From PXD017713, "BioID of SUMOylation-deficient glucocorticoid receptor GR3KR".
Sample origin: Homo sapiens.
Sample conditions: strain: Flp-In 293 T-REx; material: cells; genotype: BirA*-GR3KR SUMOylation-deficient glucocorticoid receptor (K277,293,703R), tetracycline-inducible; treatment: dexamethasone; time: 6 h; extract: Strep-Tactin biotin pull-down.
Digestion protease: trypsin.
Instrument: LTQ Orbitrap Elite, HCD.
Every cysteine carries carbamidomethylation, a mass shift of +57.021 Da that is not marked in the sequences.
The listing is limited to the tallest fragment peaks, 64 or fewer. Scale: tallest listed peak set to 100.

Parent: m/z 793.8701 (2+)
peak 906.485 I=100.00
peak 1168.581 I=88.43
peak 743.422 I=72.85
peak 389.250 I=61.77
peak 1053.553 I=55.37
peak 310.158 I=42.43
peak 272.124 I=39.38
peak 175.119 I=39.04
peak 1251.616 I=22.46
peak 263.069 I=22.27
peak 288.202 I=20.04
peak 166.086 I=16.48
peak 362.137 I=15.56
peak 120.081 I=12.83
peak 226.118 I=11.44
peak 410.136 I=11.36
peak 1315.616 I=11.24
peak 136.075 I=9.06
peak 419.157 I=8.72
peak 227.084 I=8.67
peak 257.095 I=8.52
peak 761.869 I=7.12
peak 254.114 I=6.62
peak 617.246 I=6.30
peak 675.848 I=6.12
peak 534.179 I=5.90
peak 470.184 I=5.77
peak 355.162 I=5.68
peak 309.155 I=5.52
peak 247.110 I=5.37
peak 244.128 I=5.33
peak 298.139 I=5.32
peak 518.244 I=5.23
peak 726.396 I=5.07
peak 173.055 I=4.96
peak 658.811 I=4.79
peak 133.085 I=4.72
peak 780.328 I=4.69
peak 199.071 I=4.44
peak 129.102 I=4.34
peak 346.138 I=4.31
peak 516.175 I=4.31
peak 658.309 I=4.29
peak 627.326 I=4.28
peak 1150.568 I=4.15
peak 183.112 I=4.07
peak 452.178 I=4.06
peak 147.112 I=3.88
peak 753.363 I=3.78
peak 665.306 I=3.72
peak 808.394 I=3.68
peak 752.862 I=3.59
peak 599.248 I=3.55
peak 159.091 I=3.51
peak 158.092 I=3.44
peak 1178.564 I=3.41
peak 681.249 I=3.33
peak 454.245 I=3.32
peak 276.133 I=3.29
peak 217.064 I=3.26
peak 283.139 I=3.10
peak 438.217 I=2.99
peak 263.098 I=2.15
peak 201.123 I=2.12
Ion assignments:
906.485,y5+
1168.581,y7+
743.422,y4+
389.250,y3+
1053.553,y6+
272.124,b3+
175.119,y1+
1251.616,y8-CH4SO+
263.069,int(M[+15.9949]D)
288.202,y2+
362.137,int(DVM[+15.9949])
120.081,immonium F
410.136,int(M[+15.9949]DF)
1315.616,y8+
136.075,immonium Y
419.157,b4+
761.869,precursor-CH4SO++
254.114,b3-H2O+
470.184,b5-CH4SO+
355.162,b4-CH4SO+
247.110,int(VM[+15.9949])
244.128,a3+
518.244,int(YK[+226.0776])
726.396,y4-NH3+
173.055,b2+
658.811,y8++ M+1
516.175,b5-H2O+
658.309,y8++
1150.568,y7-H2O+
665.306,int(FYK[+226.0776])
158.092,y1-NH3+
681.249,b6+
Likeliest peptide: GDVM[+15.9949]DFYK[+226.0776]TLR
Conf.: highly likely
Competing matches: -
Molecular formula: C70H107N17O21S2
Calculated mass: 1585.7269 Da
Explained intensity: 77%
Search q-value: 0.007
From protein: Glucocorticoid receptor (NR3C1, P04150)
Measured neutral mass: 1585.726 Da
Residues whose order the peaks leave open: G1-D2